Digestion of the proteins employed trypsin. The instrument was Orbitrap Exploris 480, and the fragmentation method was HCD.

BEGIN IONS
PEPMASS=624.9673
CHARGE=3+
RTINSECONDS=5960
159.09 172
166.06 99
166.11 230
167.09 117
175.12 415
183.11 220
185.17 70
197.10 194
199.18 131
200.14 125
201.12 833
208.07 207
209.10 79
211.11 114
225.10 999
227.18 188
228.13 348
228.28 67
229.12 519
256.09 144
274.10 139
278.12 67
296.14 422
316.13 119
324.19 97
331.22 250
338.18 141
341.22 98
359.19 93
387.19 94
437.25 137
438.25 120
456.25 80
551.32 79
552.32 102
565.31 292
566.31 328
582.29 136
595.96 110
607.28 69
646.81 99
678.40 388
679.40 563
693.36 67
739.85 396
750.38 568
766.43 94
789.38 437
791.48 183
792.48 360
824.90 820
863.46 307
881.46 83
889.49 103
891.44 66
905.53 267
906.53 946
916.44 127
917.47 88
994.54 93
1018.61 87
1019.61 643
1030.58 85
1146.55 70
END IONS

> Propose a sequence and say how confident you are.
{"SHAVWEMVMNELDRR": "very high"}

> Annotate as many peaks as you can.
- 225.10: b2
- 824.90: y13 2+
- 789.38: y12 2+
- 296.14: b3
- 175.12: y1
- 739.85: y11 2+
- 331.22: y2
- 166.11: y2 2+
- 197.10: a2
- 159.09: imm. W
- 582.29: y9 2+
- 916.44: y7-NH3
- 646.81: y10 2+
- 1146.55: y9-NH3
- 278.12: b3-H2O
Probably mixed in: EVINLLQVYR [z=2] - b2 229.12, y2 338.18, y3 437.25, b4 456.25, y4 565.31, y5 678.40, y6 791.48, y7 905.53, y8 1018.61